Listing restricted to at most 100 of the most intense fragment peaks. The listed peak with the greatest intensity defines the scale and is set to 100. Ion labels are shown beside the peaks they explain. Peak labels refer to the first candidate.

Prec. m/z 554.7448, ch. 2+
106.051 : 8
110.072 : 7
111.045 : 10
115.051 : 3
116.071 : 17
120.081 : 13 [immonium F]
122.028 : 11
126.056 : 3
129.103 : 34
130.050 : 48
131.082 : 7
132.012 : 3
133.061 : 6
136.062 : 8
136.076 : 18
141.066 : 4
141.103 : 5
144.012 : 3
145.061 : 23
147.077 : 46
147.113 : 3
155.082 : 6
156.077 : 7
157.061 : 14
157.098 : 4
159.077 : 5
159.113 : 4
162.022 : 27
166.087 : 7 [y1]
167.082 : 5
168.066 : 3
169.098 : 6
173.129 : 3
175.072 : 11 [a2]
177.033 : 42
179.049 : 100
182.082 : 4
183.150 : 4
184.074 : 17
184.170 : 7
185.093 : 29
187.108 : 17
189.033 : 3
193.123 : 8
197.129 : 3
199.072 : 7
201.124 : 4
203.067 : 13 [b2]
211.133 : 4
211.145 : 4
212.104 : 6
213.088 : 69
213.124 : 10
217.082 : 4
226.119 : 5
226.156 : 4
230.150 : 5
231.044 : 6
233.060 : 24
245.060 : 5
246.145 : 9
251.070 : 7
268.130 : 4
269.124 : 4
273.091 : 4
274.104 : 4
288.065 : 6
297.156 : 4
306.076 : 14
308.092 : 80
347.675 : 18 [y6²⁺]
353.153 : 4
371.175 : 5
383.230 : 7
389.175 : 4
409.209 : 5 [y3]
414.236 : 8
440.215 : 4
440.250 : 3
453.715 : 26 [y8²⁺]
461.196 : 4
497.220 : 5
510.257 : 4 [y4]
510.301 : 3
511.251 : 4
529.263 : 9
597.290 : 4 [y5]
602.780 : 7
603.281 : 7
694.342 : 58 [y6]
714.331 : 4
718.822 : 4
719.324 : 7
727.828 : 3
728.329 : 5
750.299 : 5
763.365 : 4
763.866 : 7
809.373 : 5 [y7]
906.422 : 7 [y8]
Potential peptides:
* SDPDPSTKDF, very likely
Chemical formula: C47H69N11O20; Error: +2.7 ppm; Precursor neutral mass: 1107.475 Da; Residues the ladder does not order: S1-D2, K8-D9

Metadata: Species of origin: Mus musculus. Experimental condition: material: liver; strain: C57BL/KS; genotype: Lepr db/+; health: lean control; time: age 15 weeks. These are peptides measured without any protease digest. Spectra were acquired by HCD fragmentation.